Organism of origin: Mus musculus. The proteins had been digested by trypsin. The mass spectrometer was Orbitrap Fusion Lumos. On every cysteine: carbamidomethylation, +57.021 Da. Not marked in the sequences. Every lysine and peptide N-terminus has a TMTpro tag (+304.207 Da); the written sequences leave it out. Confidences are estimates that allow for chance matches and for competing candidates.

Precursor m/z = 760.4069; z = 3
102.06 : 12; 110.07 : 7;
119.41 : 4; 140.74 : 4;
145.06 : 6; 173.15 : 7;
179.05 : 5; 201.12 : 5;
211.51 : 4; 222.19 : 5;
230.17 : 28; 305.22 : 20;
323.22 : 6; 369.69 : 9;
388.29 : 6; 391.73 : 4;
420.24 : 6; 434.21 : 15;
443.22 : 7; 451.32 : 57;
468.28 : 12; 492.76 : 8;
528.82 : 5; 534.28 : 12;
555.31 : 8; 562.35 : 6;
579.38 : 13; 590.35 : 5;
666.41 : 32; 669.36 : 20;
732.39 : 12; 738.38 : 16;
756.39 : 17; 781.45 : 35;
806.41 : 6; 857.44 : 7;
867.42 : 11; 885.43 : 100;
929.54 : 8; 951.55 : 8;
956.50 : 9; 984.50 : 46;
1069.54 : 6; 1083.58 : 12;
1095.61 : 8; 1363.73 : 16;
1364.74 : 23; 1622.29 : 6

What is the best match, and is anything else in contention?
YSNSEVVTGSGLDSQK
Estimated confidence: 99%
Could also be: -

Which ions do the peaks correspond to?
885.43 [b5]; 451.32 [y1]; 984.50 [b6]; 781.45 [y4]; 666.41 [y3]; 305.22 [tag ion]; 669.36 [b3]; 756.39 [b4]; 738.38 [b4-H2O]; 579.38 [y2]; 102.06 [E immonium]; 1083.58 [b7]; 468.28 [b1]; 867.42 [b5-H2O]; 956.50 [a6]; 951.55 [y6]; 1095.61 [y8]; 555.31 [b2]; 857.44 [a5]; 562.35 [y2-NH3]; 145.06 [GS internal]; 201.12 [VT internal]

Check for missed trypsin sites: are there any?
Zero missed sites.

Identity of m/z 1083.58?
It is b7 at m/z 1083.58: the first 7 residues (YSNSEVV), charge 1+.